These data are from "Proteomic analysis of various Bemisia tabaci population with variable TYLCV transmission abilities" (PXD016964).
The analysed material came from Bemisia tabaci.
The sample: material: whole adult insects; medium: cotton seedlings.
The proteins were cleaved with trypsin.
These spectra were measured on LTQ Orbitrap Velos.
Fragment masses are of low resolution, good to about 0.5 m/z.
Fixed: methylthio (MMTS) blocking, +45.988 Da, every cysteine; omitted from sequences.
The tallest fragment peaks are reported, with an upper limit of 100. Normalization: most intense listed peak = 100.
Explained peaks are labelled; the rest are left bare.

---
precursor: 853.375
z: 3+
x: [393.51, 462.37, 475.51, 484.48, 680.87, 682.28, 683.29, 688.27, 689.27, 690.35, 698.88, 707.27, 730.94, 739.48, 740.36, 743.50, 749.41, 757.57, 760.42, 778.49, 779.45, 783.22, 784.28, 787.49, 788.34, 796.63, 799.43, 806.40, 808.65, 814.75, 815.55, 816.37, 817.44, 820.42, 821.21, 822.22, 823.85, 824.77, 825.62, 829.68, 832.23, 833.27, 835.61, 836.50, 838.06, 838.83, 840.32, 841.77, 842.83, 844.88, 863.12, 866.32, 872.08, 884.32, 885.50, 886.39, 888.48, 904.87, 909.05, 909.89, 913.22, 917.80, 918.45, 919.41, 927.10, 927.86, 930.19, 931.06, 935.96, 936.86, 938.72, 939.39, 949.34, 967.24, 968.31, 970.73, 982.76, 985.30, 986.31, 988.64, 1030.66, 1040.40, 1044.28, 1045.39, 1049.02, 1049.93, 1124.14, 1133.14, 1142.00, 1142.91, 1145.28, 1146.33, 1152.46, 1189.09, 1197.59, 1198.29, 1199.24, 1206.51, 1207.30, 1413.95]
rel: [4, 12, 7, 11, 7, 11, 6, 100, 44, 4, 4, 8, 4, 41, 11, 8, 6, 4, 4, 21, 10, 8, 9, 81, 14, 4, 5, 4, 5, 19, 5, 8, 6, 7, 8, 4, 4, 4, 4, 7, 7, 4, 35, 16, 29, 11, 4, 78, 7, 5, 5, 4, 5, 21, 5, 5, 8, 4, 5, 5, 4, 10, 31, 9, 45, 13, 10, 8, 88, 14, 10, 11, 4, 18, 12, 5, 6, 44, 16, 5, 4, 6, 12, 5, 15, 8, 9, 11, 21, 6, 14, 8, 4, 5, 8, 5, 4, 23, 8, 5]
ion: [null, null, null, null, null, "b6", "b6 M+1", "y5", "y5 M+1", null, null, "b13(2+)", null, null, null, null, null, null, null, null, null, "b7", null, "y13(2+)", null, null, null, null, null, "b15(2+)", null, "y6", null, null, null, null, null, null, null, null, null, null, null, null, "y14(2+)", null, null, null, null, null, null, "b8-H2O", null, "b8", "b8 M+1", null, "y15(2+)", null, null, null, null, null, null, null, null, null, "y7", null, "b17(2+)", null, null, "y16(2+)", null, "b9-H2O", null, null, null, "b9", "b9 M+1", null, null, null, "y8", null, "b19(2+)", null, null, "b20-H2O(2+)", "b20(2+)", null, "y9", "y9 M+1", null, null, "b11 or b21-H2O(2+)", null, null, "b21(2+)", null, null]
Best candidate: THTENVTTTPDSETNNQPEWEK (90%)
PTMs: none
Chemical formula: C106H160N30O44
Theoretical neutral mass: 2557.1205 Da
Bond coverage: 12 of 21
Species: Bemisia tabaci
Neutral mass: 2557.103 Da
Stretches of unproven order: T1-V6, P10-E13, P18-E19